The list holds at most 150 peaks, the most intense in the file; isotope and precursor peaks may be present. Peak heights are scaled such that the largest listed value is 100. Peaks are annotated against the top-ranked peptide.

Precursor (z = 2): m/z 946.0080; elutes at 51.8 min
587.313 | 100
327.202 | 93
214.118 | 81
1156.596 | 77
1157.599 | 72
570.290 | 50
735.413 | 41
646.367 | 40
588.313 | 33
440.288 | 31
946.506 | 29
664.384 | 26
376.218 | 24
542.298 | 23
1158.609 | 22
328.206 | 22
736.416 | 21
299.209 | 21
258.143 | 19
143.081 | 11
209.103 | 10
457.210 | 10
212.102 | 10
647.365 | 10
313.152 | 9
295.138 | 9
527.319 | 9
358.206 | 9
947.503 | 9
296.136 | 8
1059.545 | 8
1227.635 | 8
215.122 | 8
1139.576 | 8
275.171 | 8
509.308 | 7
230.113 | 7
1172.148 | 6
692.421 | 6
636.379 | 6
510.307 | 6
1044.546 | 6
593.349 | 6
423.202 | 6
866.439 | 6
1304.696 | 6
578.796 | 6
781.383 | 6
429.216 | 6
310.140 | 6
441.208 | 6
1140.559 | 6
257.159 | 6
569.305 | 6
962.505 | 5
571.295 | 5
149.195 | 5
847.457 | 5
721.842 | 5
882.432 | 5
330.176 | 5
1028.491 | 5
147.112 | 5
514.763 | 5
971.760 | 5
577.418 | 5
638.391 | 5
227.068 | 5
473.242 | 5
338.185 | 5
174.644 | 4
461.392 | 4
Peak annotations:
147.112: y1
275.171: y2
376.218: y3
587.313: y5
847.457: y7
1059.545: y9
1156.596: y10
1227.635: y11
143.081: b1
214.118: b2
327.202: b3
440.288: b4
527.319: b5
735.413: b7
1044.546: b10
1304.696: b12
257.159: y2-H2O
258.143: y2-NH3
358.206: y3-H2O
569.305: y5-H2O
570.290: y5-NH3
1139.576: y10-NH3
509.308: b5-H2O
646.367: b6-H2O
299.209: a3
209.103: HA internal
212.102: PN internal
230.113: TQ internal
295.138: PNT-H2O internal
296.136: SHA internal
310.140: PPD internal
313.152: PNT internal
441.208: PNTQ internal
457.210: PPDF internal
473.242: PDFL internal
215.122: b2 isotope
328.206: b3 isotope
571.295: y5-NH3 isotope
588.313: y5 isotope
736.416: b7 isotope
1157.599: y10 isotope
1158.609: y10 2nd isotope
Peptide call: [Carbamyl]-VALLSHAPPDFLPNTQK
ID confidence: very strong, 99%
Monoisotopic mass: 1889.9999 Da
Precursor error: +0.8 ppm
Cleavages seen: 13 of 16
Source protein: Collagen alpha-6(VI) chain (COL6A6, A6NMZ7)
Protein positions: 2010-2026
Taxon: Homo sapiens
Order taken from the database: P9-D10, F11-L12, P13-N14

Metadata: Species: Homo sapiens. The sample: material: lung tissue; clinical group: adjacent non-tumor lung; method: label-free LC-MS/MS, Q Exactive, basic reversed-phase fractionation; fraction: bRPLC fraction 10. Proteins were proteolysed with trypsin. Acquired with HCD fragmentation.